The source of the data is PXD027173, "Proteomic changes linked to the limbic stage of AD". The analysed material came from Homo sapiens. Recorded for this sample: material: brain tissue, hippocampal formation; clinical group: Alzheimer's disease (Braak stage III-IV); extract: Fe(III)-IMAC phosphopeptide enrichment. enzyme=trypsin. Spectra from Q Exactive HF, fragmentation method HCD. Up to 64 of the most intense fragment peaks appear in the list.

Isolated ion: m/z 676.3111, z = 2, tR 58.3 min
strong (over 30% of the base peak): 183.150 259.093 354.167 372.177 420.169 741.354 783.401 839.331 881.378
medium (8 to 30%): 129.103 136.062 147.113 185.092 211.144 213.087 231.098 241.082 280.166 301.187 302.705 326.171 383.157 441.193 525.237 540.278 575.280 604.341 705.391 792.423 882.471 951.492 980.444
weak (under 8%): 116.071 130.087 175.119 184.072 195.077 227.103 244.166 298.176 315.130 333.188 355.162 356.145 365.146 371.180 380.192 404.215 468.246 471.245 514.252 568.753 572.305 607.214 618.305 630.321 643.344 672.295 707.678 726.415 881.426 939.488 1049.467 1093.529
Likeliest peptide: EEIVPNS(ph)VEQK (very strong, 99%)
Mass error: +0.6 ppm
Matched intensity: 44%
Bonds covered: 5 of 10
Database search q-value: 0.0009
Peptide ends: one end was not made by the enzyme
Order not shown by the fragments: P5-V8, E9-Q10
Peak identities: 129.103 y1-H2O; 130.087 y1-NH3; 147.113 y1; 231.098 a2; 241.082 b2-H2O; 259.093 b2; 354.167 b3-H2O; 372.177 b3; 404.215 y3; 441.193 y7^2; 471.245 b4; 572.305 y5-H3PO4; 607.214 PNS(ph)VE internal; 783.401 y7-H3PO4; 881.378 y7; 882.471 y8-H3PO4; 980.444 y8; 1093.529 y9